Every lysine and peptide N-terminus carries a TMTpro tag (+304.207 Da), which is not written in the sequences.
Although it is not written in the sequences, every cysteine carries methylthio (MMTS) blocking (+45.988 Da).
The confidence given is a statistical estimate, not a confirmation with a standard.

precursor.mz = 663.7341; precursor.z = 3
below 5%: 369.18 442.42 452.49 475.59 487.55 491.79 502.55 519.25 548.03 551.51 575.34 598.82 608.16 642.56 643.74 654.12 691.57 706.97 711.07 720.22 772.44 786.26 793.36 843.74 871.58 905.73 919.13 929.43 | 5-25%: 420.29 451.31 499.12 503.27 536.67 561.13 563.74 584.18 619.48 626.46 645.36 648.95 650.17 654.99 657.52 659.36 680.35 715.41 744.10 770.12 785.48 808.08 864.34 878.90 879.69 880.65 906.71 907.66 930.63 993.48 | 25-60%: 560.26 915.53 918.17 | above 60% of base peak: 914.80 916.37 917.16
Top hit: DMEIAELKK [very high]
PTMs: only the fixed ones
Molecular formula: C70[13C]21H156N14[15N]6O25S
Calculated monoisotopic mass: 1988.1798 Da
Precursor error: +0.3 ppm
Share of listed intensity explained: 18%
Protein's organism: Homo sapiens
Observed mass: 1988.180 Da
Annotation:
- b1, 420.29
- y1, 451.31
- y1 M+1, 452.49
- y3++, 499.12
- y4++, 563.74
- b3, 680.35
- b8++, 770.12
- y8++, 785.48
- b4, 793.36
- b5, 864.34
- b6, 993.48

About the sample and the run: Species: Homo sapiens. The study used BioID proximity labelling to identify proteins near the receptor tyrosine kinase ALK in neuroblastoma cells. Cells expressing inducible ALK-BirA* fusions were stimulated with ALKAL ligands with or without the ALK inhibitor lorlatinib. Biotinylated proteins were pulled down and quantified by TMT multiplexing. Conditions of this sample: strain: neuroblastoma cell line expressing inducible ALK-BirA*; material: cells; extract: streptavidin pull-down of biotinylated proteins. The protease used was trypsin. MS2 spectra: CID, acquired on Orbitrap Fusion Lumos. The fragment scans are low resolution (about ±0.5 m/z).